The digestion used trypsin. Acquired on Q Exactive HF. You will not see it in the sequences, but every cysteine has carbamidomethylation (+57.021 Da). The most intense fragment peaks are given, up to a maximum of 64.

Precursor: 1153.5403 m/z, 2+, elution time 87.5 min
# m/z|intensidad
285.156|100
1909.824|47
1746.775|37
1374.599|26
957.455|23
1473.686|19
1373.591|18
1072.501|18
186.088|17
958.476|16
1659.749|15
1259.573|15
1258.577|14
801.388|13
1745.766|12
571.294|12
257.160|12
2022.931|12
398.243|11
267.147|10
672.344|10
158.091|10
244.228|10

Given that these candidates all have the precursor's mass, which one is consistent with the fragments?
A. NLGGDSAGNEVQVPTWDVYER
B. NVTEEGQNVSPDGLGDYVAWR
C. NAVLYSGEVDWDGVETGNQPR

C fits best. b and y ions that find a matching peak: 1 for A, 0 for B and 10 for C.

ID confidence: very likely, 95%
Peaks accounted for:
571.294,y5
672.344,y6
801.388,y7
1072.501,y10
1258.577,y11
1373.591,y12
1745.766,y16
186.088,b2
285.156,b3
398.243,b4
267.147,b3-H2O
158.091,a2
257.160,a3
1259.573,y11 iso1
1374.599,y12 iso1